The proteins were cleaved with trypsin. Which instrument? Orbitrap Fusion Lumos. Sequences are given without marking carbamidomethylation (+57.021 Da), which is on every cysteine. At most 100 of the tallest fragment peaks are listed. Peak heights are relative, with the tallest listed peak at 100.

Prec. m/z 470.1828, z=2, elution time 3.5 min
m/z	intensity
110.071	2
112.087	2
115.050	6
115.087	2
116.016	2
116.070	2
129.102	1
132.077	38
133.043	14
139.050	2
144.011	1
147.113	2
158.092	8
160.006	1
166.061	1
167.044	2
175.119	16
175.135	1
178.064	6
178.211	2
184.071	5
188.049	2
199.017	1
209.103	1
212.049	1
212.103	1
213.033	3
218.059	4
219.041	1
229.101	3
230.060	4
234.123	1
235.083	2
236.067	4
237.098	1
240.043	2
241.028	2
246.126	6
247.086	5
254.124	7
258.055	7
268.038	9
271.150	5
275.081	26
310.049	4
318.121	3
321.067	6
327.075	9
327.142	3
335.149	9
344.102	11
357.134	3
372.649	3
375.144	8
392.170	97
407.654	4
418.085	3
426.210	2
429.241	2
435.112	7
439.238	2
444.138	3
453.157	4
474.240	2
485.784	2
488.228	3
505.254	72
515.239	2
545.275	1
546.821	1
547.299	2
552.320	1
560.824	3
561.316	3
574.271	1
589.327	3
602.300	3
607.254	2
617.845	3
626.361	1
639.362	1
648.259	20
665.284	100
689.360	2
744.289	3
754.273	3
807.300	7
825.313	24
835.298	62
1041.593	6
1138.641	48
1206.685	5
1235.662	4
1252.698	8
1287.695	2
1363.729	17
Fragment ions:
| m/z | ion |
|---|---|
| 112.087 | imm(R-NH3) |
| 133.043 | imm(C(cam)) |
| 158.092 | y1-NH3 |
| 175.119 | y1 |
| 218.059 | int. GC |
| 247.086 | a2 |
| 258.055 | b2-NH3 |
| 275.081 | b2 |
| 318.121 | y2-NH3 |
| 321.067 | int. CC |
| 335.149 | y2 |
| 375.144 | y3-NH3 |
| 392.170 | y3 |
| 418.085 | b3-NH3 |
| 435.112 | b3 |
| 488.228 | y4-NH3 |
| 505.254 | y4 |
| 648.259 | y5-NH3 |
| 665.284 | y5 |
| 825.313 | y6 |
Possible peptides:
- NCCIGCR (0.99)
Formula: C33H58N14O12S3
Calculated monoisotopic mass: 938.3521 Da
Error: -1.1 ppm
Bond coverage: 6 of 6
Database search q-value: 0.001
Stretches of unproven order: none